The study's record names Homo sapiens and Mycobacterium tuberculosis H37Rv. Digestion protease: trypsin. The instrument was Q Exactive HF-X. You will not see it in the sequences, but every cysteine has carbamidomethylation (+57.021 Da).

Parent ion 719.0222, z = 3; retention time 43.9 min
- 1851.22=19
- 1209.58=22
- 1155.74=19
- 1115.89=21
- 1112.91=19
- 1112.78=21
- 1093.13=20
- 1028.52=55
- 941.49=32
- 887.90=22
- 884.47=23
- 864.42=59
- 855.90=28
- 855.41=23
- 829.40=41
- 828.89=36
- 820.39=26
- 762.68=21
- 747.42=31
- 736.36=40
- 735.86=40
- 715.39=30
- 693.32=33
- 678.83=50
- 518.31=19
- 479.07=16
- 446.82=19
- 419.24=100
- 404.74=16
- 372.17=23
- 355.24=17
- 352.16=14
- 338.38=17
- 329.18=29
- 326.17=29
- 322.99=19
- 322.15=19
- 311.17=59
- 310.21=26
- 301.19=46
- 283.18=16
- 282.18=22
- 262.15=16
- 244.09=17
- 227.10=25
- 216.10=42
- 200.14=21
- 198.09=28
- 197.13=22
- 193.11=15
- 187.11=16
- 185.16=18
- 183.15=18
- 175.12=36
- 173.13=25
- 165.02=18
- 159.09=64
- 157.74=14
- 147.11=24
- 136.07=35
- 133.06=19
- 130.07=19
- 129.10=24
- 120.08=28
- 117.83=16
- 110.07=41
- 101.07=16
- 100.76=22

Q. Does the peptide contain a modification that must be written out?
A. None.

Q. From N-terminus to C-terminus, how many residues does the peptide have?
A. Residue count: 20.

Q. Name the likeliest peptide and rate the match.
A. AGSLVAWNAEQSGHTQVPFR, 0.90

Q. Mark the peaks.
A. y3 419.24; imm(W) 159.09; b4-H2O 311.17; y15++ 864.42; y9 1028.52; y12++ 678.83; a4 301.19; b3 216.10; y14++ isotope 829.40; imm(H) 110.07; y13++ isotope 736.36; y13++ 735.86; y14++ 828.89; y1 175.12; y8 941.49; y6 747.42; b4 329.18; y15-NH3++ 855.90; imm(F) 120.08; b3-H2O 198.09; y14-NH3++ 820.39; y15-H2O++ 855.41; internal AWN 372.17; y7 884.47; internal VP 197.13; y4 518.31; a2 101.07

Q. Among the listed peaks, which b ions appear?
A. b3 and b4.

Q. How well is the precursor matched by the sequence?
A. The expected m/z is 719.0275, making the error -7.4 ppm.

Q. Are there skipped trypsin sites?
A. No.

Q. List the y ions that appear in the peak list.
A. y1, y3, y4, y6, y7, y8, y9, y12, y13, y14 and y15.